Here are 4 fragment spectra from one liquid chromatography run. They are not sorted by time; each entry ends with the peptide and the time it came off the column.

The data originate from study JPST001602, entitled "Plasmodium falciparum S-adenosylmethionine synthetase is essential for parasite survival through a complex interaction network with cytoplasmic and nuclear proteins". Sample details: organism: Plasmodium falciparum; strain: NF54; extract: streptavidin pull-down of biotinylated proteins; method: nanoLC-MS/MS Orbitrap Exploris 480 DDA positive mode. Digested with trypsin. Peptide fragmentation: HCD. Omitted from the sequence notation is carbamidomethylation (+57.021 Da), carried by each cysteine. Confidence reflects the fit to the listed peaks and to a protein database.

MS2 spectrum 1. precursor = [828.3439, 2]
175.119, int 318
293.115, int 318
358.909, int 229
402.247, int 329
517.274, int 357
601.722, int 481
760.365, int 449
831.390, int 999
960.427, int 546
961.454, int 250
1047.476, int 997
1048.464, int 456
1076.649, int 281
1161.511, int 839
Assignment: SDYENSEANEDNIR 0.99
Ion assignments: 175.119: y1 | 293.115: internal YE | 402.247: y3 | 517.274: y4 | 760.365: y6 | 831.390: y7 | 960.427: y8 | 1047.476: y9 | 1161.511: y10
Eluted at 16.6 min

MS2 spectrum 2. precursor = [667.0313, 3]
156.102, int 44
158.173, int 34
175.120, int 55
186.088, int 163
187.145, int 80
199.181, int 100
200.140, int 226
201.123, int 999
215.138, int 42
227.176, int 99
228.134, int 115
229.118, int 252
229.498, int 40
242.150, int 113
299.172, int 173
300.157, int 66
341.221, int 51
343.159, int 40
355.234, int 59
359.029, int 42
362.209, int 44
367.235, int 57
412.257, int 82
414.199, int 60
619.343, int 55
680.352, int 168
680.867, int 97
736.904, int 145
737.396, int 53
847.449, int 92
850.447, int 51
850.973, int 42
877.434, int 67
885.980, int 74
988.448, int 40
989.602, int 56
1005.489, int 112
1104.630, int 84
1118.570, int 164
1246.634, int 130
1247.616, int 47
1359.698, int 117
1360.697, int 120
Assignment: DIANLILQLQEEKENTK 0.99
Ion assignments: 186.088: internal AN | 199.181: internal LI-CO | 200.140: internal NL-CO | 201.123: a2 | 227.176: internal LI | 228.134: internal NL | 229.118: b2 | 242.150: internal LQ | 299.172: internal IAN | 300.157: b3 | 341.221: internal NLI | 355.234: internal ILQ | 362.209: y3 | 412.257: internal IANL | 414.199: b4 | 619.343: y5 | 680.352: y11^2+ | 736.904: y12^2+ | 877.434: y7 | 885.980: y15^2+ | 988.448: y8-NH3 | 1005.489: y8 | 1104.630: b10-H2O | 1118.570: y9 | 1246.634: y10 | 1359.698: y11 | 1360.697: y11 M+1
Eluted at 37.6 min

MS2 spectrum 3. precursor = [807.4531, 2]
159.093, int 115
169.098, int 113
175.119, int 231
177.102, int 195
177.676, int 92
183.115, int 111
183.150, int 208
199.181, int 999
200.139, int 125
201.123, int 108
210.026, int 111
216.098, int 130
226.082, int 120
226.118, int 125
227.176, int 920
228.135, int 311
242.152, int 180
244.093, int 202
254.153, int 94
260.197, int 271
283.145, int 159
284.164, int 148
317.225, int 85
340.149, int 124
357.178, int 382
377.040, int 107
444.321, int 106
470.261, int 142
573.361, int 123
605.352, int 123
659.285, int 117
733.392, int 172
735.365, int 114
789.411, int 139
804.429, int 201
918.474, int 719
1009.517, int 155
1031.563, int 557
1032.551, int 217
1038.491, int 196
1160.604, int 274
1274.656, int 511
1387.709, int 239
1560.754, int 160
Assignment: LLLNEINACEAILK 0.99
Ion assignments: 199.181: a2 | 200.139: internal LN-CO | 216.098: internal NE-CO | 226.082: internal NE-H2O | 227.176: b2 | 228.135: internal LN | 244.093: internal NE | 260.197: y2 | 357.178: internal LNE | 444.321: y4 | 470.261: internal LLNE | 573.361: y5 | 733.392: y6 | 804.429: y7 | 918.474: y8 | 1031.563: y9 | 1160.604: y10
Eluted at 37.0 min

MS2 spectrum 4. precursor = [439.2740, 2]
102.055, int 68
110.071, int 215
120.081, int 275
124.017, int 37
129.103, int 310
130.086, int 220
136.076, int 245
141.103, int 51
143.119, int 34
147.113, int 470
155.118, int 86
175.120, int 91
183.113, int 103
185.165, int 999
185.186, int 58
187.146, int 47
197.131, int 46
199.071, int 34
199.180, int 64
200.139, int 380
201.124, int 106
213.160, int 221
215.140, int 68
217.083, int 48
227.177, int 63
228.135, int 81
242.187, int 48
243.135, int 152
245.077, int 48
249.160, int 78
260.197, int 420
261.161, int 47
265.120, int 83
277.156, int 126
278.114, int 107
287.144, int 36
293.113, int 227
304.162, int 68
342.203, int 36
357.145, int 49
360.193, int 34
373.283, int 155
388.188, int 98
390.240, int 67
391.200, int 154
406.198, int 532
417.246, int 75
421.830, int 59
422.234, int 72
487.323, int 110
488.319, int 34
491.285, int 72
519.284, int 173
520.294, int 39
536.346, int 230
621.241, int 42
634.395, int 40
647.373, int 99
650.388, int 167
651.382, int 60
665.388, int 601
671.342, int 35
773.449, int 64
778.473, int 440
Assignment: VLEYLIK 0.90; else VIEYLLK 0.10
I/L variants: identical fragment masses.
Ion assignments, assuming the first: 102.055: immonium E | 129.103: y1-H2O | 130.086: y1-NH3 | 136.076: immonium Y | 147.113: y1 | 185.165: a2 | 199.180: internal LI-CO | 213.160: b2 | 215.140: internal LE-CO | 227.177: internal LI | 242.187: y2-H2O | 243.135: internal LE | 249.160: internal YL-CO | 260.197: y2 | 265.120: internal EY-CO | 277.156: internal YL | 293.113: internal EY | 342.203: b3 | 373.283: y3 | 388.188: internal LEY-H2O | 390.240: internal YLI | 406.198: internal LEY | 519.284: internal LEYL | 536.346: y4 | 647.373: y5-H2O | 665.388: y5 | 778.473: y6
Eluted at 29.7 min